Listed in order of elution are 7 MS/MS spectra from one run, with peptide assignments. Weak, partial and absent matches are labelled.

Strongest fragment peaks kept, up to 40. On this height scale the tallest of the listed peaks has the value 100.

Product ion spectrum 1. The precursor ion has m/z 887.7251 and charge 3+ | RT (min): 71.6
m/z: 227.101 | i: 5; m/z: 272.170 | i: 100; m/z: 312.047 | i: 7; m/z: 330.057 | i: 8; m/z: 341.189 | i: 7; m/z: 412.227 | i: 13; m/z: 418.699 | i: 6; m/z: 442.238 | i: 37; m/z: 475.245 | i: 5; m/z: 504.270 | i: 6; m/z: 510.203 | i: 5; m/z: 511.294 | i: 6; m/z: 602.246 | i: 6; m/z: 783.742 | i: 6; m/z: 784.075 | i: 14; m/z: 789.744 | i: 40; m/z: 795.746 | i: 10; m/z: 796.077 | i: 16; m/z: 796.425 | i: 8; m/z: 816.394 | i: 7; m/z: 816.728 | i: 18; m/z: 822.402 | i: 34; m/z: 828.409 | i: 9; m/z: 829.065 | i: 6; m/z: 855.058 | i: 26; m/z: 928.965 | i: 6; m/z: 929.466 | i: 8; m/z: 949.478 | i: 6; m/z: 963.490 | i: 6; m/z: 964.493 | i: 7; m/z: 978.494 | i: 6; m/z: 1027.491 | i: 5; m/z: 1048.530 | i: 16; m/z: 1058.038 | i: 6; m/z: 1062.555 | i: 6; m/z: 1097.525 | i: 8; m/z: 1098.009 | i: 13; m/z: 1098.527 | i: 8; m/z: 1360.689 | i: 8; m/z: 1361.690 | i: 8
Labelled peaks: 272.17 is y2, 510.20 is y4, 602.25 is y10 2+, 442.24 is b4, 418.70 is b8 2+, 949.48 is b9, 475.25 is b9 2+, 1062.56 is b10, 341.19 is y3-H3PO4, 412.23 is y4-H3PO4, 511.29 is y5-H3PO4, 1360.69 is b13-H3PO4, 1027.49 is b19-H3PO4 2+, 855.06 is p-H3PO4 3+, 1361.69 is b13-H3PO4 isotope
Candidates: {"ARVDHGAEIITQS[Phospho]PS[Phospho]RSSVAS[Phospho]PR": 0.30, "ARVDHGAEIITQS[Phospho]PSRS[Phospho]SVAS[Phospho]PR": 0.25, "ARVDHGAEIITQS[Phospho]PSRSS[Phospho]VAS[Phospho]PR": 0.25}

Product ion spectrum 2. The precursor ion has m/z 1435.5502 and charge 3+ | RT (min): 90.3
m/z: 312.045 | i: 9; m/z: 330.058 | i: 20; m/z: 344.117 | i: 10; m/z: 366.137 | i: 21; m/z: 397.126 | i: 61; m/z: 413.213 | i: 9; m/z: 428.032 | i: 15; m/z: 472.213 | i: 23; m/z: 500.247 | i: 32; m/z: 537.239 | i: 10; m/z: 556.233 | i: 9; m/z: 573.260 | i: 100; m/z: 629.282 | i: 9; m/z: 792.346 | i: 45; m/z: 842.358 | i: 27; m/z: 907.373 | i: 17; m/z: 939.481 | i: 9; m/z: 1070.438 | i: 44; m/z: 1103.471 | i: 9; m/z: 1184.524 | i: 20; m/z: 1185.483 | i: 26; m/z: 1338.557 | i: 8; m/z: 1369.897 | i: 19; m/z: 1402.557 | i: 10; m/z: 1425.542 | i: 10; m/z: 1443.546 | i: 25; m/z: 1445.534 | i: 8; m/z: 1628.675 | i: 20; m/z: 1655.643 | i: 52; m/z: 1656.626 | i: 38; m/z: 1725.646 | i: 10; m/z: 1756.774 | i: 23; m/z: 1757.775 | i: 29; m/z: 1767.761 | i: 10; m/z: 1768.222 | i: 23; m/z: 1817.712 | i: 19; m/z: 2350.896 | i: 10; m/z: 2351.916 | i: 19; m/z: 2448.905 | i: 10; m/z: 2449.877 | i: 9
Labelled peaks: 413.21 is y3, 500.25 is y4, 629.28 is y5, 792.35 is y6, 907.37 is y7, 1070.44 is y8, 1443.55 is y11, 1655.64 is y13, 344.12 is b4, 472.21 is b5, 573.26 is b6, 842.36 is b9, 1103.47 is b11, 1628.68 is b15, 1756.77 is b16, 1425.54 is y11-H2O, 2448.91 is y20-H3PO4, 556.23 is b6-NH3, 1757.78 is b16 isotope
Candidates: {"DNGGKTPGDFNYAYQKPES[Phospho]TTES[Phospho]PDEEDYDYESHEK isolated at M+2": 0.40, "DNGGKTPGDFNYAYQKPESTT[Phospho]ES[Phospho]PDEEDYDYESHEK isolated at M+2": 0.20, "DNGGKTPGDFNYAYQKPEST[Phospho]TES[Phospho]PDEEDYDYESHEK isolated at M+2": 0.20}

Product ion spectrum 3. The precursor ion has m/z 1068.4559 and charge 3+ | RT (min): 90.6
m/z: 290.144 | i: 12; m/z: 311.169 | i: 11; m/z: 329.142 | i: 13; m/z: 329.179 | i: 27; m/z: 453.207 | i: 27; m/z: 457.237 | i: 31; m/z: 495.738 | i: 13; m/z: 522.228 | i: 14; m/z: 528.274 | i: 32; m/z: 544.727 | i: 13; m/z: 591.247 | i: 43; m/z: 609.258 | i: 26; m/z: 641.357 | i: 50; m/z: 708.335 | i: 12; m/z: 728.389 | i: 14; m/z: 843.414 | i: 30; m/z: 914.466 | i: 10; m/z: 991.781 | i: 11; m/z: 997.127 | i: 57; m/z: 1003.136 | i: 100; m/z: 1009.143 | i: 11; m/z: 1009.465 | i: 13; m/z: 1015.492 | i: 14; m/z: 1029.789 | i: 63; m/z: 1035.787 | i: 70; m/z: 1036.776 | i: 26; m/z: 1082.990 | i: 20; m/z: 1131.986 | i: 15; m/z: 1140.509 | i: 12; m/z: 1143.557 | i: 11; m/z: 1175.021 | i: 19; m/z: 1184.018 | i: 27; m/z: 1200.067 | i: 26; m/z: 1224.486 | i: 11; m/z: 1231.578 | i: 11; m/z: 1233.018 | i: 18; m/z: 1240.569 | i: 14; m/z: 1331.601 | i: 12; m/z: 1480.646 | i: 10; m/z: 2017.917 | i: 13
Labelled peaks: 290.14 is y2, 453.21 is y3, 329.18 is b3, 457.24 is b5, 528.27 is b6, 641.36 is b7, 728.39 is b8, 843.41 is b9, 1015.49 is b11, 1143.56 is b13, 2017.92 is b22, 1009.47 is b22 2+, 522.23 is y4-H2O, 609.26 is y5-H3PO4, 544.73 is y9-H3PO4 2+, 1131.99 is y22-H3PO4 2+, 311.17 is b3-H2O, 1200.07 is b26-H3PO4 2+, 1035.79 is p-H3PO4 3+, 329.14 is internal-AEGA
Candidates: {"KAEGAALSN[Deamidated]ATGAVESTSQAGDRGS[Phospho]VS[Phospho]SYDR": 0.90}

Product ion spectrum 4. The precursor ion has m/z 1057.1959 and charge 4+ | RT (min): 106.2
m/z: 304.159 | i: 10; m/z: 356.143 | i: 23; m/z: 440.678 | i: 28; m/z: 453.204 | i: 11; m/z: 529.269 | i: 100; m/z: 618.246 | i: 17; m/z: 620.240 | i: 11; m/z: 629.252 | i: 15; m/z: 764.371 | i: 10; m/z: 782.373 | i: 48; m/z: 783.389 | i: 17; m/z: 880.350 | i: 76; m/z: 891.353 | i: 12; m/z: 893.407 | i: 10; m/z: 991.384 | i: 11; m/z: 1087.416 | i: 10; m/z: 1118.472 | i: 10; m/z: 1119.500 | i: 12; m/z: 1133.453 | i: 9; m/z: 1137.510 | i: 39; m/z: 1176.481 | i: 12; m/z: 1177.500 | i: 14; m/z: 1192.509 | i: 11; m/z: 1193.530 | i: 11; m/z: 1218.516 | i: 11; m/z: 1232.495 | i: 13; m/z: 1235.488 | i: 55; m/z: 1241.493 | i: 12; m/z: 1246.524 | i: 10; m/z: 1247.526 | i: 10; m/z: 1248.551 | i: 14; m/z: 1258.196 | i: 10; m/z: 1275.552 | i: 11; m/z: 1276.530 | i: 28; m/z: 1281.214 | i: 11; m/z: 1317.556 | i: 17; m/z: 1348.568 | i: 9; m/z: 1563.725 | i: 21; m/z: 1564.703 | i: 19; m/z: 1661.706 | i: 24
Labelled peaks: 304.16 is y2, 529.27 is y4, 880.35 is y7, 440.68 is y7 2+, 1235.49 is y10, 618.25 is y10 2+, 1348.57 is y11, 1661.71 is y14, 1176.48 is y20 2+, 782.37 is y7-H3PO4, 991.38 is y8-H2O, 1137.51 is y10-H3PO4, 1563.73 is y14-H3PO4, 453.20 is b5-H3PO4, 356.14 is internal-PEE
Candidates: {"ASQPS[Phospho]PPAHEAGYSTLAQSYTSDHPSELPEEPSS[Phospho]PQER isolated at M+1": 0.55, "ASQPS[Phospho]PPAHEAGYSTLAQSYTSDHPSELPEEPS[Phospho]SPQER isolated at M+1": 0.10, "AS[Phospho]QPSPPAHEAGYSTLAQSYTSDHPSELPEEPSS[Phospho]PQER isolated at M+1": 0.10}

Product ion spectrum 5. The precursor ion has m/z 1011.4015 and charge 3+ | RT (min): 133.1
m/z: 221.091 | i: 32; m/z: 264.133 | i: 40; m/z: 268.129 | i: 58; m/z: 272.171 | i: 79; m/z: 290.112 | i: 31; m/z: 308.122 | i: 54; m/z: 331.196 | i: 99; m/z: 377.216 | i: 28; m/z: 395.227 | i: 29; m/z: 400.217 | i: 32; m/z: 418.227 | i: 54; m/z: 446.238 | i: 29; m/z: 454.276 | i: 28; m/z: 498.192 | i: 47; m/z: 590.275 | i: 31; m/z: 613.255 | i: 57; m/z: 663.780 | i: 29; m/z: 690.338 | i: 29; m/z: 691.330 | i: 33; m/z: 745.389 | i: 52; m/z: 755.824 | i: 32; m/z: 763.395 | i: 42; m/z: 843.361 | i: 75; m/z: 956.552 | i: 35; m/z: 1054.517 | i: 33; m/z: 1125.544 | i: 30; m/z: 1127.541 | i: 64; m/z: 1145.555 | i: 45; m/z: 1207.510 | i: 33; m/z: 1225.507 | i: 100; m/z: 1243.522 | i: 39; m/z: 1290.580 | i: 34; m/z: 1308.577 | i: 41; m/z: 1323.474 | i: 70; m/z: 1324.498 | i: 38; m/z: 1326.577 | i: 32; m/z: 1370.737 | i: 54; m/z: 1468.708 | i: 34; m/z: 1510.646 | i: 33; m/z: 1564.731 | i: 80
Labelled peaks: 331.20 is y3, 498.19 is y4, 843.36 is y7, 1323.47 is y11, 221.09 is b2, 308.12 is b3, 400.22 is y4-H3PO4, 745.39 is y7-H3PO4, 1225.51 is y11-H3PO4, 613.26 is y11-H3PO4 2+, 663.78 is y12-H3PO4 2+, 1510.65 is y14-H3PO4, 755.82 is y14-H3PO4 2+, 290.11 is b3-H2O, 395.23 is internal-SPPL
Candidates: {"GYSYFT[Phospho]GSSPPLSPSTPS[Phospho]ESPTFS[Phospho]PSK": 0.30, "GYSYFTGSS[Phospho]PPLSPSTPS[Phospho]ESPT[Phospho]FSPSK": 0.20, "GYSYFTGSSPPLS[Phospho]PSTPS[Phospho]ESPT[Phospho]FSPSK": 0.10, "GYSYFT[Phospho]GSSPPLSPSTPSES[Phospho]PT[Phospho]FSPSK": 0.10}

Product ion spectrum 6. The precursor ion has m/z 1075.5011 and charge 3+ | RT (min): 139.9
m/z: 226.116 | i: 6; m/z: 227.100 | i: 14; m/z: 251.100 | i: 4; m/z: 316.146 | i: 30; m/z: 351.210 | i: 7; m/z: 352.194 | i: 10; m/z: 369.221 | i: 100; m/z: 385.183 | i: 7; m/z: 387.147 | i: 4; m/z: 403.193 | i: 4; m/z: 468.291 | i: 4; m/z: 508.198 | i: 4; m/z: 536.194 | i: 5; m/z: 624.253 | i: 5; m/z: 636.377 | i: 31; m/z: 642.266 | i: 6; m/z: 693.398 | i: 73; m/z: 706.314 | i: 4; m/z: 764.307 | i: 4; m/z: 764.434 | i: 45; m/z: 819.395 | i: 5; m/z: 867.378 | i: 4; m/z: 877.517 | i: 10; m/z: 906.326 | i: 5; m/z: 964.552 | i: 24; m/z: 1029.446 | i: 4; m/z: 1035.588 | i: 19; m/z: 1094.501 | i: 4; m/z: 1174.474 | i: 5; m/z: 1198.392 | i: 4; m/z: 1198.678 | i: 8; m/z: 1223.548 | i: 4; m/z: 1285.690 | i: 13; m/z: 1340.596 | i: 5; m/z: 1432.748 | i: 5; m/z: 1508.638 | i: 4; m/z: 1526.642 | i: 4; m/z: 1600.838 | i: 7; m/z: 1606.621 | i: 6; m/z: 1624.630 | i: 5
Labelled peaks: 369.22 is y3, 468.29 is y4, 636.38 is y6, 693.40 is y7, 764.43 is y8, 877.52 is y9, 964.55 is y10, 1035.59 is y11, 1285.69 is y13, 1432.75 is y14, 1600.84 is y16, 351.21 is y3-H2O, 352.19 is y3-NH3, 387.15 is b4-H2O, 642.27 is b7-H3PO4, 867.38 is b9-H3PO4, 1094.50 is b11-H3PO4, 1174.47 is b11-H2O, 1606.62 is b15-NH3, 226.12 is internal-PQ, 251.10 is internal-SY, 403.19 is internal-PAFS
Candidates: {"ETSSPAS[Phospho]PQNLQSDTPAFSYASLAGPAVPPR isolated at M+1": 0.35, "ETSS[Phospho]PASPQNLQSDTPAFSYASLAGPAVPPR isolated at M+1": 0.30, "ETSSPASPQNLQ[Deamidated]S[Phospho]DTPAFSYASLAGPAVPPR": 0.15, "ETS[Phospho]SPASPQNLQSDTPAFSYASLAGPAVPPR isolated at M+1": 0.05}

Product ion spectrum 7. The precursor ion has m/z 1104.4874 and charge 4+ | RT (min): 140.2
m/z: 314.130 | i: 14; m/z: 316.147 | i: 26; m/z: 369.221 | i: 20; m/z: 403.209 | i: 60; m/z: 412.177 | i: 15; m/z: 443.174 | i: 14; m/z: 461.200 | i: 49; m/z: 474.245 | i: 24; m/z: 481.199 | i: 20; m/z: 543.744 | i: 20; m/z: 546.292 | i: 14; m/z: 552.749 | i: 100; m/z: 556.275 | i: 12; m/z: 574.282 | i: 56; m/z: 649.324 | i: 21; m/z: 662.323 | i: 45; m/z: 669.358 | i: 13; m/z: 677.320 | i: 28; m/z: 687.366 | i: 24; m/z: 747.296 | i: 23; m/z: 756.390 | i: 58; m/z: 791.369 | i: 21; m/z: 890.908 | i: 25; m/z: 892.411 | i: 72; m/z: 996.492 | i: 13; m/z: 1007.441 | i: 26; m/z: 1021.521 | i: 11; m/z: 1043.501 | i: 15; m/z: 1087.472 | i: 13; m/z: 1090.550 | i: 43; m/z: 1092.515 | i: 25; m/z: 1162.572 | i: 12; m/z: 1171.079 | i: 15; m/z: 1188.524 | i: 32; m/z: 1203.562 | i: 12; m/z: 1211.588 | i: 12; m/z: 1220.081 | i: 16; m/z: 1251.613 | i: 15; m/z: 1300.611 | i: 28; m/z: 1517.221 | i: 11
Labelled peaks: 403.21 is y3, 474.25 is y4, 662.32 is y6, 791.37 is y7, 892.41 is y8, 1007.44 is y9, 552.75 is y10 2+, 1203.56 is y11, 1300.61 is y12, 461.20 is b4, 574.28 is b5, 687.37 is b6, 1087.47 is y10-NH3, 543.74 is y10-H2O 2+, 890.91 is y17-H3PO4 2+, 556.28 is b5-H2O, 669.36 is b6-H2O, 756.39 is b7-H3PO4, 1021.52 is b10-H3PO4, 1188.52 is b11-H3PO4, 1092.52 is b20-H3PO4 2+, 546.29 is a5, 314.13 is internal-PDT, 412.18 is internal-PGQE, 443.17 is internal-PDTE
Candidates: {"SPFEIIS[Phospho]PPAS[Phospho]PPEMTGQRVPSAPGQES[Phospho]PVPDTESTAPMR": 0.65, "SPFEIISPPAS[Phospho]PPEMTGQRVPS[Phospho]APGQES[Phospho]PVPDTESTAPMR": 0.05, "SPFEIISPPAS[Phospho]PPEMT[Phospho]GQRVPSAPGQES[Phospho]PVPDTESTAPMR": 0.05, "SPFEIIS[Phospho]PPASPPEMTGQRVPS[Phospho]APGQES[Phospho]PVPDTESTAPMR": 0.05}

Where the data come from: The study's record names Macaca mulatta and Rattus norvegicus. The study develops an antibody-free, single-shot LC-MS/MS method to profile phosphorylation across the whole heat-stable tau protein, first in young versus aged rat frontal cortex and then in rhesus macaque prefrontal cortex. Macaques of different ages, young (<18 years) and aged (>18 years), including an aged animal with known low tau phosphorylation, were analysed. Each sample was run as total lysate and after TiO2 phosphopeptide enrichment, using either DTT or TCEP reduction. Proteolysis: trypsin. Measurements were performed with Q Exactive as the instrument.